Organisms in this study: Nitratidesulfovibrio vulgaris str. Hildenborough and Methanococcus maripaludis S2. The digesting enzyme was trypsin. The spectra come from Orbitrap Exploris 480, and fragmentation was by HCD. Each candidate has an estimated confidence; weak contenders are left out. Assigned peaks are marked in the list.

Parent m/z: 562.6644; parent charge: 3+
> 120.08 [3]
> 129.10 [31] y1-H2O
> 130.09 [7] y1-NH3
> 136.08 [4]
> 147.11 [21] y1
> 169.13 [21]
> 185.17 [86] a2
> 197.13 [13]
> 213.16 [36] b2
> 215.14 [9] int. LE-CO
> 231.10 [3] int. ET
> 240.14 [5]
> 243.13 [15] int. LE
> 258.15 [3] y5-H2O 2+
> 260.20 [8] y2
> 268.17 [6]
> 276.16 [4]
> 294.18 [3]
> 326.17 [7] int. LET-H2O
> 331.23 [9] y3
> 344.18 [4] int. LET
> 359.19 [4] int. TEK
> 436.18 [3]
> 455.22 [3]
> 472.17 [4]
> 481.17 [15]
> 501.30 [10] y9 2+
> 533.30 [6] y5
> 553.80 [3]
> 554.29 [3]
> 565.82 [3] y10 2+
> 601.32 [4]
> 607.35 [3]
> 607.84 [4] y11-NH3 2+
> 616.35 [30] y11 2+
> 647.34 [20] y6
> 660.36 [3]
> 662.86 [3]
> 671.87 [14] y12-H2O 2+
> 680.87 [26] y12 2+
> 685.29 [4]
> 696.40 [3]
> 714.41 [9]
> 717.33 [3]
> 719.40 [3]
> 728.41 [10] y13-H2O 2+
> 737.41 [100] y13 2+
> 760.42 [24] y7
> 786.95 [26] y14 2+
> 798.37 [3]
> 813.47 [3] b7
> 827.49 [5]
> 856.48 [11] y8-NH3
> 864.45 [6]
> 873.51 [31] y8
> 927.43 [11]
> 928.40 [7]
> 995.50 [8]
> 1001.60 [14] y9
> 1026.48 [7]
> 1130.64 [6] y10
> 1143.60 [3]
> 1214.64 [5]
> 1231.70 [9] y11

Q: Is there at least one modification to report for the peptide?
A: No, none.

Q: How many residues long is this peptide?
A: Its length is 15 residues.

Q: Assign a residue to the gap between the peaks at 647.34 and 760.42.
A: A difference of 113.08 is observed; it matches leucine or isoleucine (L/I), residue mass 113.08.

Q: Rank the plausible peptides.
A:
* IVLETEKLLNSDALK - 0.99

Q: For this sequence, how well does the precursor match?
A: The m/z calculates to 562.6610, so the error is +6.1 ppm.

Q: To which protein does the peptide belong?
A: S-adenosylmethionine synthase (mat, P0CW63, Methanococcus maripaludis), residues 179 to 193.